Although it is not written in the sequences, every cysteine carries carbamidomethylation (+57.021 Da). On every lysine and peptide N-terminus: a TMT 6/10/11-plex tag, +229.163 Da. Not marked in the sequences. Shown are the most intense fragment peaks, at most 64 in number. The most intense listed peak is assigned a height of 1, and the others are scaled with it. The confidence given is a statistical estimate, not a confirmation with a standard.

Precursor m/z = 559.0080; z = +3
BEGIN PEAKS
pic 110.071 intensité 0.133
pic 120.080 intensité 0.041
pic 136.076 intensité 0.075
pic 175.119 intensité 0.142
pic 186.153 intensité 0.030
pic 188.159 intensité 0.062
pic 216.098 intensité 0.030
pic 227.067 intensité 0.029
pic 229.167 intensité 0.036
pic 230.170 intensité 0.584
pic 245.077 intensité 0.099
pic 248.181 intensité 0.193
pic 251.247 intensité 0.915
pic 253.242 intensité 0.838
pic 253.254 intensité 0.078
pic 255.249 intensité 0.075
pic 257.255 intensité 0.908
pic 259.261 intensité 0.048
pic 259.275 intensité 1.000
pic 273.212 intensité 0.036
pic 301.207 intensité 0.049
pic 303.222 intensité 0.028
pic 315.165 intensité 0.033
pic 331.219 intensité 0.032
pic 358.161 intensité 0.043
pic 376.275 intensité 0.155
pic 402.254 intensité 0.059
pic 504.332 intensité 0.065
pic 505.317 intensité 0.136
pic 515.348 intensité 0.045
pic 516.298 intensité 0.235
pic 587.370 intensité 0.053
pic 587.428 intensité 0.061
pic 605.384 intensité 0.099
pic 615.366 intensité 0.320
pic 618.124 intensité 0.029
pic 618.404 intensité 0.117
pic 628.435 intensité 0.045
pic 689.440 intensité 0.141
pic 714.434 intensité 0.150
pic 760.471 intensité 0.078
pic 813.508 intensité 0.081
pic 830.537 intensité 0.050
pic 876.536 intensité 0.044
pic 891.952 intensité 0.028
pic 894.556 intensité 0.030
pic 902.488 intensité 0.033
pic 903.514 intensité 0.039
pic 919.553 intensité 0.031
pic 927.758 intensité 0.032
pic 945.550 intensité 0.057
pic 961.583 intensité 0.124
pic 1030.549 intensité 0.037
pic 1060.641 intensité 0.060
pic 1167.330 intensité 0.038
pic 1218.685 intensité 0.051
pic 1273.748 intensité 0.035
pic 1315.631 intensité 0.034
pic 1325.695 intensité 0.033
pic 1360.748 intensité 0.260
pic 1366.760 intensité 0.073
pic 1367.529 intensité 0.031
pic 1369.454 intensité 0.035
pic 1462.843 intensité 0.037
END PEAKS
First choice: ATNVVMGQLKR, 99%
Modified residues: only the fixed ones | Molecular formula: C67[13C]8H133N19[15N]2O19S | Precursor error: +0.3 ppm | Explained intensity: 25% | Backbone bonds with an ion: 9 of 10 | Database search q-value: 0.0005 | Neutral mass: 1674.002 Da
Ions assigned: 175.119 = y1, 230.170 = intact tag, 273.212 = a1, 301.207 = b1, 402.254 = b2, 515.348 = y2-NH3, 516.298 = b3, 587.370 = a4, 615.366 = b4, 628.435 = y3-NH3, 714.434 = b5, 813.508 = y5-NH3, 830.537 = y5, 902.488 = b7, 961.583 = y6, 1030.549 = b8, 1060.641 = y7, 1273.748 = y9

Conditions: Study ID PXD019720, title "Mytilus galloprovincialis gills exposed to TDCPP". The biological source of the sample is Mytilus galloprovincialis. Experimental condition: run type: fraction series; material: gills; mixed conditions: control, solvent control (acetone) and TDCPP 10 µg/L at 7 and 28 days; extract: high pH reversed-phase peptide fraction; fraction: fraction 8. The digesting enzyme was trypsin. Run on LTQ Orbitrap Elite.